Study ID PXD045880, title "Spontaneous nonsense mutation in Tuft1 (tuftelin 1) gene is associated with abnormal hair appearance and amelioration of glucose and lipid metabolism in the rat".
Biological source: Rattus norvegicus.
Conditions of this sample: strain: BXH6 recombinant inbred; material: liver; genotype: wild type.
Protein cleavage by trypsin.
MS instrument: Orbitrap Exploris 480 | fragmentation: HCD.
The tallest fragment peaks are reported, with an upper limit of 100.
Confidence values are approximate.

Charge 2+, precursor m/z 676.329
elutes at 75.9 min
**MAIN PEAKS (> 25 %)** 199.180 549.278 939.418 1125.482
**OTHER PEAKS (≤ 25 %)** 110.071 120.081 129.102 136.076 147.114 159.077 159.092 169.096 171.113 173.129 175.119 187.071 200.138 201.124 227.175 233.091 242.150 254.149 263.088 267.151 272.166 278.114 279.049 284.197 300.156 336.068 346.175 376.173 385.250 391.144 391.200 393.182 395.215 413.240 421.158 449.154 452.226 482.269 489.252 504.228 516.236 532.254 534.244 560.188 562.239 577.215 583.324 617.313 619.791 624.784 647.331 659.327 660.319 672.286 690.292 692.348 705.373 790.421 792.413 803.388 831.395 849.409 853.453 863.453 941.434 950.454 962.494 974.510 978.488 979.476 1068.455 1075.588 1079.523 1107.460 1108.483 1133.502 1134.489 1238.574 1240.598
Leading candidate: ILGEC(+45.99)LQPGGYR - secure
PTMs: methylthio (MMTS) blocking on C5; Theoretical neutral mass: 1350.6424 Da; Bonds covered: 8 of 11; Taxon: Rattus norvegicus; Measured neutral mass: 1350.643 Da; Order taken from the database: L6-Q7, G9-Y11
Fragment annotation:
175.12,y1
452.23,y4
549.28,y5
790.42,y7
939.42,y8
1068.46,y9
1125.48,y10
1238.57,y11
619.79,y11 2+
227.18,b2
284.20,b3
413.24,b4
562.24,b5
532.25,y5-NH3
199.18,a2
534.24,a5
159.08,internal GE-CO
171.11,internal LG
187.07,internal GE
242.15,internal LQ
263.09,internal C(+45.99)L
278.11,internal GGY
279.05,internal EC(+45.99)
300.16,internal LGE
336.07,internal GEC(+45.99)
391.14,internal C(+45.99)LQ
449.15,internal LGEC(+45.99)
136.08,Y immonium